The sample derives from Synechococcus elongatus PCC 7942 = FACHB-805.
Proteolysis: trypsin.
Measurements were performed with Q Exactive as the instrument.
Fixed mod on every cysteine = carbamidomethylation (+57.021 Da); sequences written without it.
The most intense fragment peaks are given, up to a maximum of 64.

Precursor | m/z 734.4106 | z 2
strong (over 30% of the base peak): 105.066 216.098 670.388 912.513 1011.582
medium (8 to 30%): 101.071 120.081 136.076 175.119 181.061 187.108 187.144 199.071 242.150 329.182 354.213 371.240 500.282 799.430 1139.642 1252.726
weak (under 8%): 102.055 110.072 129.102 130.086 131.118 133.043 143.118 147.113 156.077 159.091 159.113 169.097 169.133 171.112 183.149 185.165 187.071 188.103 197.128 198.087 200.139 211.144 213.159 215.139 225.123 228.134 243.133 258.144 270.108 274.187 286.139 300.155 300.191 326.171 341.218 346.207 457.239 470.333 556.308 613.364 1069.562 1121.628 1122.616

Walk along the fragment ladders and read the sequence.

Precursor (2+) at m/z 734.4106: neutral mass 1466.807 Da.

Take water plus a proton (19.018) as the start and read the y series from the C-terminus:
y1 175.119: +156.101 = R
y2 274.187: +99.068 = V
y3 371.240: +97.053 = P
y4 500.282: +129.042 = E
y5 613.364: +113.082 = L/I
y6 670.388: +57.024 = G
y7 799.430: +129.042 = E
y8 912.513: +113.083 = L/I
y9 1011.582: +99.069 = V
y10 1139.642: +128.060 = Q
y11 1252.726: +113.084 = L/I
Going from the last y ion to the whole peptide (MH+): 215.09 = a gap (could be N + T, or Q + S, in either order)

b series (read from the N-terminus; start 1.007, a proton):
b2 216.098: +215.091 = a gap (could be N + T, or Q + S, in either order)
b3 329.182: +113.084 = L/I
b4 457.239: +128.057 = Q
b5 556.308: +99.069 = V

Partial sequence: <gap 215.091>LQVLEGLEPVR. L = Leu or Ile.

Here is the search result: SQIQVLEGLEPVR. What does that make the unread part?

215.091 Da is SQ, whose residues add up to 215.091.
Its calculated mass is 1466.809 Da, and the precursor gives 1466.807.

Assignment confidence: high, 99%
Labelled peaks: 175.119 (y1) | 274.187 (y2) | 371.240 (y3) | 500.282 (y4) | 613.364 (y5) | 670.388 (y6) | 799.430 (y7) | 912.513 (y8) | 1011.582 (y9) | 1139.642 (y10) | 1252.726 (y11) | 216.098 (b2) | 329.182 (b3) | 457.239 (b4) | 556.308 (b5) | 354.213 (y3-NH3) | 1121.628 (y10-H2O) | 1122.616 (y10-NH3) | 198.087 (b2-H2O) | 199.071 (b2-NH3) | 188.103 (a2) | 143.118 (internal GL-CO) | 169.133 (internal PV-CO) | 171.112 (internal GL) | 185.165 (internal VL-CO) | 187.071 (internal EG) | 197.128 (internal PV) | 200.139 (internal QV-CO) | 213.159 (internal VL) | 215.139 (internal LE-CO) | 225.123 (internal LE-H2O) | 228.134 (internal QV) | 242.150 (internal QI) | 243.133 (internal LE) | 300.155 (internal LEG) | 326.171 (internal EPV) | 341.218 (internal IQV) | 101.071 (Q immonium) | 102.055 (E immonium)